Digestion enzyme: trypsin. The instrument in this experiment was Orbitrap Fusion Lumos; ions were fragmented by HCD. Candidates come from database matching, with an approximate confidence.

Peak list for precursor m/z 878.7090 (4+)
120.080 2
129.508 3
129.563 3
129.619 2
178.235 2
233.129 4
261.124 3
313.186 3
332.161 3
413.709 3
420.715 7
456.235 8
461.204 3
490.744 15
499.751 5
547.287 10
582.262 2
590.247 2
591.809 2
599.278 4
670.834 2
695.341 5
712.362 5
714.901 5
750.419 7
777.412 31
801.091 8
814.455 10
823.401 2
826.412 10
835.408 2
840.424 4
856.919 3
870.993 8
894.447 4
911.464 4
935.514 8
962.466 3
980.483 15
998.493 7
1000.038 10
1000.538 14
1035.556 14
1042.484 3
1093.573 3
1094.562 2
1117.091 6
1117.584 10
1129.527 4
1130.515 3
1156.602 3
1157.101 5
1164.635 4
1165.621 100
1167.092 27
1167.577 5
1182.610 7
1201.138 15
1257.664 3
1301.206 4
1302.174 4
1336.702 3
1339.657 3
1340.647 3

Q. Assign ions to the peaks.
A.
m/z 714.901: y12(2+)
m/z 750.419: y13(2+)
m/z 814.455: y14(2+)
m/z 870.993: y15(2+)
m/z 935.514: y16(2+)
m/z 1000.038: y17(2+)
m/z 1035.556: y18(2+)
m/z 1117.091: y19(2+)
m/z 1165.621: y20(2+)
m/z 777.412: y20(3+)
m/z 1201.138: y21(2+)
m/z 801.091: y21(3+)
m/z 1257.664: y22(2+)
m/z 1301.206: y23(2+)
m/z 1336.702: y24(2+)
m/z 599.278: b5
m/z 712.362: b6
m/z 840.424: b7
m/z 911.464: b8
m/z 998.493: b9
m/z 1182.610: b11
m/z 1156.602: y20-H2O(2+)
m/z 1157.101: y20-NH3(2+)
m/z 582.262: b5-NH3
m/z 695.341: b6-NH3
m/z 823.401: b7-NH3
m/z 894.447: b8-NH3
m/z 980.483: b9-H2O
m/z 1093.573: b10-H2O
m/z 1094.562: b10-NH3
m/z 233.129: int(PY-CO)
m/z 261.124: int(PY)
m/z 313.186: int(LQA)
m/z 332.161: int(APY)
m/z 461.204: int(PYAE)
m/z 590.247: int(PYAEE)
m/z 1000.538: y17(2+) M+1
m/z 1117.584: y19(2+) M+1

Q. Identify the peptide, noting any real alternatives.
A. QNLDQLQASLAPYAEELQATVNQRVEELKGR
Match probability: 99%

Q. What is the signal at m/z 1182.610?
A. The identity of the m/z 1182.610 peak is b11: the first 11 residues (QNLDQLQASLA), charge 1+.